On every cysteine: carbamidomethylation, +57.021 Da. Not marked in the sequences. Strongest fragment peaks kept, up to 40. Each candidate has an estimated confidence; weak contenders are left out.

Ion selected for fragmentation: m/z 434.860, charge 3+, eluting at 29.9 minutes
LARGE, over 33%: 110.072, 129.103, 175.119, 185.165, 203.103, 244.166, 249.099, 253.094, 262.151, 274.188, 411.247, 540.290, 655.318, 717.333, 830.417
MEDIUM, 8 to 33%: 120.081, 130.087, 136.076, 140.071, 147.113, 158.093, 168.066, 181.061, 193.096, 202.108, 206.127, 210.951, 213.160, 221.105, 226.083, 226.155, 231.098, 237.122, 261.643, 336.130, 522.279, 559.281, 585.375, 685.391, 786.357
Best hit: DHTYMDEHVR
Match confidence: 0.90
Chemical formula: C54H79N17O19S
Calculated mass: 1301.5459 Da
Matched intensity: 45%
Source protein: Probable tubulin polyglutamylase TTLL9 (TTLL9, Q3SXZ7)
Protein's organism: Homo sapiens
Measured neutral mass: 1301.558 Da
Peak annotations: 110.072 -> immonium H, 136.076 -> immonium Y, 158.093 -> y(1)-NH3, 175.119 -> y(1), 206.127 -> y(3)^2, 253.094 -> b(2), 261.643 -> y(4)-H2O^2, 274.188 -> y(2), 336.130 -> b(3)-H2O, 411.247 -> y(3), 522.279 -> y(4)-H2O, 540.290 -> y(4), 655.318 -> y(5), 786.357 -> y(6)

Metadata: The sample was taken from Homo sapiens. Precursor fragmentation: HCD.